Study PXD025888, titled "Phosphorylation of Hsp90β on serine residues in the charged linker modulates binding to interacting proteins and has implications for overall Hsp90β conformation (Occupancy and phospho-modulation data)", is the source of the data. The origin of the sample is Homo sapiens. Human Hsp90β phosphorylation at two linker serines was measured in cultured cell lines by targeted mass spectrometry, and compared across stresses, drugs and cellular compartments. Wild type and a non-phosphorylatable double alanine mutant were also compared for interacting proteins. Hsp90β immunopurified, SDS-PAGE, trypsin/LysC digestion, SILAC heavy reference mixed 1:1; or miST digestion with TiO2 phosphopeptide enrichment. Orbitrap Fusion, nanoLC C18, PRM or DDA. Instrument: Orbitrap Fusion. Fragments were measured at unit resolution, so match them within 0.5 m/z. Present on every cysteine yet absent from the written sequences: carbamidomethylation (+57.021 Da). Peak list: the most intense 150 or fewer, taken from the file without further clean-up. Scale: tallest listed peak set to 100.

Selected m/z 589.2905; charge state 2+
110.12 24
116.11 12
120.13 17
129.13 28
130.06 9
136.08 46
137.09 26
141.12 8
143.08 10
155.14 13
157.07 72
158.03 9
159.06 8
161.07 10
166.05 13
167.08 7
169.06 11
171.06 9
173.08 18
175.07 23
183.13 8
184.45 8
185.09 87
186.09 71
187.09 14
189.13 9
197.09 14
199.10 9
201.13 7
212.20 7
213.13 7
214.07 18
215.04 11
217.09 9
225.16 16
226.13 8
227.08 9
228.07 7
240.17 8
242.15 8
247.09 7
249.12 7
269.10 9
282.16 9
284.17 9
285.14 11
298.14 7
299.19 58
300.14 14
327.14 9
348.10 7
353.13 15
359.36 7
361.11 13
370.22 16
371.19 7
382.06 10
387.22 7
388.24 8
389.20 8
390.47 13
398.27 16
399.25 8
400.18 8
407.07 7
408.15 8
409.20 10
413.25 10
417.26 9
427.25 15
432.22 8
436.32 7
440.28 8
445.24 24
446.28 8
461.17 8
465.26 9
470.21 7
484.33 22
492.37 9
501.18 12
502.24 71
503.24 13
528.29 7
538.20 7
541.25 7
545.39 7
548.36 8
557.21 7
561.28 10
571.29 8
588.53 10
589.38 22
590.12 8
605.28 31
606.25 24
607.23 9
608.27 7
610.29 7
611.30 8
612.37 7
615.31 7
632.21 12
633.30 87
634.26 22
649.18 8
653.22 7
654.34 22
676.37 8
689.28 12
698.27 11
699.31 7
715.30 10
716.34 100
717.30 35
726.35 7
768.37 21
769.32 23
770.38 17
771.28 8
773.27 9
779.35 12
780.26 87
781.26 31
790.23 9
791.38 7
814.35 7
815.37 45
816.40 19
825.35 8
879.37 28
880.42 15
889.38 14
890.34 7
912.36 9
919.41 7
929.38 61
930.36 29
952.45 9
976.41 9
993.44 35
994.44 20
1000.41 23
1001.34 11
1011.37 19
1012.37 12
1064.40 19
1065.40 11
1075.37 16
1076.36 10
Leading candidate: LANVM[Oxidation]MGPYR[Label:13C(6)15N(4)]
Reliability: 0.90
Close rivals: LANVMM[Oxidation]GPYR[Label:13C(6)15N(4)] [0.05]
Formula: C44[13C]6H82N10[15N]4O14S2
Intensity explained: 40%
Cleavages seen: 8 of 9
Protein match: Vinculin (VCL, P18206)
Residues: 529-538
Peak assignments under the best match: 348.10 (y2) | 445.24 (y3) | 502.24 (y4) | 633.30 (y5) | 780.26 (y6) | 879.37 (y7) | 993.44 (y8) | 1064.40 (y9) | 299.19 (b3) | 398.27 (b4) | 545.39 (b5) | 676.37 (b6) | 427.25 (y3-H2O) | 615.31 (y5-H2O) | 282.16 (b3-NH3) | 528.29 (b5-NH3) | 715.30 (b7-H2O) | 716.34 (b7-NH3) | 157.07 (a2) | 370.22 (a4) | 185.09 (y1 or b2) | 976.41 (b9-NH3 or y8-NH3) | 136.08 (Y immonium) | 446.28 (y3 isotope) | 503.24 (y4 isotope) | 634.26 (y5 isotope) | 717.30 (b7-NH3 isotope) | 781.26 (y6 isotope) | 880.42 (y7 isotope) | 994.44 (y8 isotope) | 1065.40 (y9 isotope)